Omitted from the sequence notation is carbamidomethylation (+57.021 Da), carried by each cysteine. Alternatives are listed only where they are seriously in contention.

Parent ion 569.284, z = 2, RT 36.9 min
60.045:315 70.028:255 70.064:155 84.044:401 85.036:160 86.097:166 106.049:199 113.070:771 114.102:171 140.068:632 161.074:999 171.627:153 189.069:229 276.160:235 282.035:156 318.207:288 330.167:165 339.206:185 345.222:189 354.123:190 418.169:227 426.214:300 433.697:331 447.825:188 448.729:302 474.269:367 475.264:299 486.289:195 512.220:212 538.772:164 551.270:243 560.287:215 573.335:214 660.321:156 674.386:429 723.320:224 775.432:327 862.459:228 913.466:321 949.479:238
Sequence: GMSSTTVEGLR
Assignment confidence: 99%
Explained intensity: 40%; Organism: Haloferax mediterranei; Precursor neutral mass: 1136.553 Da
Peak identities: 161.074 [a2], 674.386 [y6], 84.044 [imm. E-18], 474.269 [y4], 775.432 [y7], 60.045 [imm. S], 949.479 [y9], 189.069 [b2], 862.459 [y8], 560.287 [p-18(2+)], 573.335 [y5], 345.222 [y3], 86.097 [imm. L/I], 330.167 [int TVE]

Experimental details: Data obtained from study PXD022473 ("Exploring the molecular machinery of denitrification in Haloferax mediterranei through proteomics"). Sample from Haloferax mediterranei ATCC 33500. Proteins were proteolysed with trypsin. The spectra were recorded with CID fragmentation.